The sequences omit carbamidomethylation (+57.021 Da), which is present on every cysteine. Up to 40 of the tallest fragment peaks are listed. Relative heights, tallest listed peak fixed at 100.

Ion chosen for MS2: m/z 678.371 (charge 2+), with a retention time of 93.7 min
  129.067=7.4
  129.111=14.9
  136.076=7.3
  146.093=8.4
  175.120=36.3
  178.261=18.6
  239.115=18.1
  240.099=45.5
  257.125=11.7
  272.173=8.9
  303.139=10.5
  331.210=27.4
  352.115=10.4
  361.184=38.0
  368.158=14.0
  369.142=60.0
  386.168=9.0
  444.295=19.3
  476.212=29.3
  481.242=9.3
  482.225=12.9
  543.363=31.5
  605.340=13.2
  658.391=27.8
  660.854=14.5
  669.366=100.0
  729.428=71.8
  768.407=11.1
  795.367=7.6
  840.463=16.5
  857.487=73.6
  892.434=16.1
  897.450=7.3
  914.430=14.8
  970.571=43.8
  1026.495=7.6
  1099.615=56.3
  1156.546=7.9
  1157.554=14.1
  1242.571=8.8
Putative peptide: QQELQADVIGVR
Estimated probability: 99%
Modifications: none
Monoisotopic mass: 1354.7205 Da
Explained intensity: 73%
Bond coverage: 9 of 11
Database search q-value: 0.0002
Protein's organism: Rhizobium etli
Residues the ladder does not order: G10-V11
Marked peaks: 175.120 y1, 239.115 b2-H2O, 240.099 b2-NH3, 257.125 b2, 331.210 y3, 368.158 b3-H2O, 369.142 b3-NH3, 386.168 b3, 444.295 y4, 481.242 b4-H2O, 482.225 b4-NH3, 543.363 y5, 605.340 y11-H2O++, 658.391 y6, 669.366 precursor-H2O++, 729.428 y7, 795.367 b7-H2O, 840.463 y8-NH3, 857.487 y8, 970.571 y9, 1099.615 y10

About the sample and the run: Origin (species): Rhizobium etli CFN 42. Experimental condition: strain: CFN42; material: bacteroids from root nodules; setting: symbiosis with Phaseolus vulgaris; time: 18 days post-inoculation. The peptides come from proteins digested with trypsin. Run on LTQ, fragmented with HCD.